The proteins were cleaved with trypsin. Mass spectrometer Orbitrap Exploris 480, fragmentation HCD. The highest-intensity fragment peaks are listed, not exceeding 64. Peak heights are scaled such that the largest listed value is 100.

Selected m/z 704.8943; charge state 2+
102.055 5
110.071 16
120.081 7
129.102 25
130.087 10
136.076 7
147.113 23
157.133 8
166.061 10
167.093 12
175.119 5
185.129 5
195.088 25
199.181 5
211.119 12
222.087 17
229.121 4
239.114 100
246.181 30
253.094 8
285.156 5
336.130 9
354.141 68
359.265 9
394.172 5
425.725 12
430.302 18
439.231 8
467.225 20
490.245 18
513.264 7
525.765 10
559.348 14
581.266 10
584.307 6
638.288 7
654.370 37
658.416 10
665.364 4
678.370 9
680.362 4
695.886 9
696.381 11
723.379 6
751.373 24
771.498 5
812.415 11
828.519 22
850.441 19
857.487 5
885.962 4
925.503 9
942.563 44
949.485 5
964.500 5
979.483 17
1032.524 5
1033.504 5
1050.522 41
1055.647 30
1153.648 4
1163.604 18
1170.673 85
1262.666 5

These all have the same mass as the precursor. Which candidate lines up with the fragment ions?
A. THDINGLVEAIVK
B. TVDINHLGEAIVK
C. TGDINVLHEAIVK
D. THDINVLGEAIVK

It's A: THDINGLVEAIVK. Matched ions (b and y): 26 for A, 14 for B, 14 for C and 22 for D.

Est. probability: 99%
Fragment assignments:
147.113	y1
246.181	y2
359.265	y3
430.302	y4
559.348	y5
658.416	y6
771.498	y7
828.519	y8
942.563	y9
1055.647	y10
1170.673	y11
654.370	y12^2
239.114	b2
354.141	b3
467.225	b4
581.266	b5
638.288	b6
751.373	b7
850.441	b8
425.725	b8^2
979.483	b9
490.245	b9^2
1050.522	b10
525.765	b10^2
1163.604	b11
1262.666	b12
129.102	y1-H2O
130.087	y1-NH3
1153.648	y11-NH3
336.130	b3-H2O
1033.504	b10-NH3
211.119	a2
439.231	a4
723.379	a7
695.886	precursor-H2O^2
696.381	precursor-NH3^2
157.133	internal AI-CO
185.129	internal AI
253.094	internal HD
285.156	internal ING
102.055	E immonium
110.071	H immonium